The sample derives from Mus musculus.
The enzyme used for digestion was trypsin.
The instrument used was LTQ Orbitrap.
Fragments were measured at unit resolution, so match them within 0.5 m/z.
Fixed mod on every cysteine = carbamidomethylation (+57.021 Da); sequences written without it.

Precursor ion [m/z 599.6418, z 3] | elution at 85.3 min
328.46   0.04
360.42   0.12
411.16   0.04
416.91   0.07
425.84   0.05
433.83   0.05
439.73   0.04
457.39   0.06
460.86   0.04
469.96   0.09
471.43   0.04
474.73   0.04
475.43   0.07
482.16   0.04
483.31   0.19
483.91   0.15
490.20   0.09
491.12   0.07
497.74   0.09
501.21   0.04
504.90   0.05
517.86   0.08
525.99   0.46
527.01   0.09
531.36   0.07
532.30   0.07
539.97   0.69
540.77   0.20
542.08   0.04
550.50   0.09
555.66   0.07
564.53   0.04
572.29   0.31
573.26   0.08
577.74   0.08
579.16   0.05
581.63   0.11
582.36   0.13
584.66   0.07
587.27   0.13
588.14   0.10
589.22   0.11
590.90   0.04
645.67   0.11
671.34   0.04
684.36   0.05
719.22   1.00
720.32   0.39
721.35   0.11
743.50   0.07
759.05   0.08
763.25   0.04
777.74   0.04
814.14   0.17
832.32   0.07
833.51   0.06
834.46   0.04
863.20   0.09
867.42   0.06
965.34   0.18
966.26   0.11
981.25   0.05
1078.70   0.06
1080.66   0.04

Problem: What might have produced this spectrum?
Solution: VAEAHVPNFIFDEFR[Label:13C(6)]
Conf.: 0.99

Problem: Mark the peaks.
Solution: y5++ (360.42), b9++ (483.31), y7++ or b5-H2O (490.20), b10++ (539.97), y4 (572.29), y4 M+1 (573.26), b6-H2O (589.22), y10++ (645.67), y5 (719.22), y5 M+1 (720.32), y13++ (814.14), y6 (832.32), b9 (965.34), b9 M+1 (966.26)

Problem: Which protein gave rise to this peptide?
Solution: WASH complex subunit 5 (Washc5, Q8C2E7), residues 1142 to 1156.

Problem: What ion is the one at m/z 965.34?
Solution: Ion: b9. m/z: 965.34. Corresponds to the first 9 residues (VAEAHVPNF), charge 1+.

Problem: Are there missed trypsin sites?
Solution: No missed sites.